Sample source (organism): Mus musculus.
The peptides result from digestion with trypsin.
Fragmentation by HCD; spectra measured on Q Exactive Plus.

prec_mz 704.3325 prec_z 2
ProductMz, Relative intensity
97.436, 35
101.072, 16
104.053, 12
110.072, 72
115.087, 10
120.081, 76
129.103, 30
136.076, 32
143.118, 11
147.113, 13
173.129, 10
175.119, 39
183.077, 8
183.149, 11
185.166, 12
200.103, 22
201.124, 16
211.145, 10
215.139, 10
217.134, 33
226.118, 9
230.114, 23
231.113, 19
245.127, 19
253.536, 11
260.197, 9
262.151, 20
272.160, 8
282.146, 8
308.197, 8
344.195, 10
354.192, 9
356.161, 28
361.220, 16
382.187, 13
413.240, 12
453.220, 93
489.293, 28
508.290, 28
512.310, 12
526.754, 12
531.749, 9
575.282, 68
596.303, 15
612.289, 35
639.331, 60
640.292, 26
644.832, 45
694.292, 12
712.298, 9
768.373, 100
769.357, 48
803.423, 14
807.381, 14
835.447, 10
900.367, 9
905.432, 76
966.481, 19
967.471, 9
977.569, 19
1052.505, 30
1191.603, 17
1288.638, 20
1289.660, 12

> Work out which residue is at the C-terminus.
R (arginine).

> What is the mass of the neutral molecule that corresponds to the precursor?
M = (m/z − 1.00728) × 2 = 1406.650 Da.

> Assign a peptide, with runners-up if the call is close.
[Gln->pyro-Glu]-QFPFHEMFVSR
Confidence: very strong
Lower-ranked matches: -

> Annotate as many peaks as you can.
m/z 101.072: imm Q
m/z 104.053: imm M
m/z 110.072: imm H
m/z 120.081: imm F
m/z 175.119: y_1+
m/z 231.113: a_2+
m/z 245.127: y_2-NH3+
m/z 262.151: y_2+
m/z 344.195: y_3-NH3+
m/z 356.161: b_3+
m/z 361.220: y_3+
m/z 382.187: int PFH
m/z 453.220: y_7++
m/z 508.290: y_4+
m/z 526.754: y_8++
m/z 575.282: y_9++
m/z 639.331: y_5+
m/z 640.292: b_5+
m/z 768.373: y_6+
m/z 900.367: b_7+
m/z 905.432: y_7+
m/z 1052.505: y_8+